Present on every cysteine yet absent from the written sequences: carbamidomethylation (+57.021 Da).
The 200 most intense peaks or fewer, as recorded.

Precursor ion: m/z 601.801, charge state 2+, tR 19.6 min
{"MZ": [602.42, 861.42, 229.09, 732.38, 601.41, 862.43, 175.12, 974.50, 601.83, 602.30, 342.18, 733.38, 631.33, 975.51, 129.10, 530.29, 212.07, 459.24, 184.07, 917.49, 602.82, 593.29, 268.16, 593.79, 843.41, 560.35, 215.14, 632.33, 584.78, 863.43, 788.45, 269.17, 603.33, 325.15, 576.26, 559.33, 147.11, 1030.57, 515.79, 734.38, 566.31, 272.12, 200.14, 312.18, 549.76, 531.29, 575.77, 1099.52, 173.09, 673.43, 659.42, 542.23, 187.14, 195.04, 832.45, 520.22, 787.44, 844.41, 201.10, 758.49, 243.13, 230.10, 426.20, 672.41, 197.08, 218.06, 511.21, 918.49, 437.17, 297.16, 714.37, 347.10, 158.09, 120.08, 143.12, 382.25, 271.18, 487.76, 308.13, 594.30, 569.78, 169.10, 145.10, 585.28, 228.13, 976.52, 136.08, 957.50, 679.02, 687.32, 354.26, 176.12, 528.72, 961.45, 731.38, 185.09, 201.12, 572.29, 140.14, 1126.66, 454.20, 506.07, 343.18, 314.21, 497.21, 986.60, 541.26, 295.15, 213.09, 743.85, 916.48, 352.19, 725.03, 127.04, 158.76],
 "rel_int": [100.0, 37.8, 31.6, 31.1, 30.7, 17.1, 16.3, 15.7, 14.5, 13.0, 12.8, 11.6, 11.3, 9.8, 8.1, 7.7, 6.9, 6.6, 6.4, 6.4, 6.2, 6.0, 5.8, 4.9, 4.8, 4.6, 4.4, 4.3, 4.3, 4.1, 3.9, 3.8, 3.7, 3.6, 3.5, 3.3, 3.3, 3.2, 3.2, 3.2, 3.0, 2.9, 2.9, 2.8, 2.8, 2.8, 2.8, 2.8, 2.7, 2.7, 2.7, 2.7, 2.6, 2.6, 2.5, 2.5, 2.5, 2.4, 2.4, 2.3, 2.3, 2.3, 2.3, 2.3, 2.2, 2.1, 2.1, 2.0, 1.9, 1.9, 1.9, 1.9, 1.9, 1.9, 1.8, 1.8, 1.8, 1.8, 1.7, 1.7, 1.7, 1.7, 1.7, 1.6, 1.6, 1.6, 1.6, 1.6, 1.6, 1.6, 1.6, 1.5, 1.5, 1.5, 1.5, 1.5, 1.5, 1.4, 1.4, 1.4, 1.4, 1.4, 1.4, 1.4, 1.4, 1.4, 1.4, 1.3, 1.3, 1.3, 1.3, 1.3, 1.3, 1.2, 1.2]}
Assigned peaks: 120.08 Imm-F, 145.10 internal TA-CO, 158.09 y1-NH3, 173.09 internal TA, 175.12 y1, 176.12 y1 M+1, 200.14 internal NL-CO, 201.10 a2, 212.07 b2-NH3, 215.14 internal LE-CO, 228.13 internal NL, 229.09 b2, 230.10 b2 M+1, 243.13 internal LE, 295.15 y2-NH3, 312.18 y2, 325.15 b3-NH3, 342.18 b3, 454.20 b4-NH3, 459.24 y3, 487.76 y8++, 530.29 y4, 531.29 y4 M+1, 593.29 parent-NH3++, 593.79 parent-NH3++ M+1, 631.33 y5, 632.33 y5 M+1, 714.37 y6-H2O, 732.38 y6, 733.38 y6 M+1, 734.38 y6 M+2, 843.41 y7-H2O, 844.41 y7-H2O M+1, 861.42 y7, 862.43 y7 M+1, 863.43 y7 M+2, 974.50 y8, 975.51 y8 M+1, 976.52 y8 M+2
Possible sequences:
1. NNLETTAFHR (99%)
Chemical formula: C51H79N17O17
Monoisotopic mass: 1201.5840 Da
Intensity explained: 46%
Precursor neutral mass: 1201.587 Da

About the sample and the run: Protease for the digest: trypsin. MS/MS on LTQ Orbitrap Elite, fragmentation by HCD.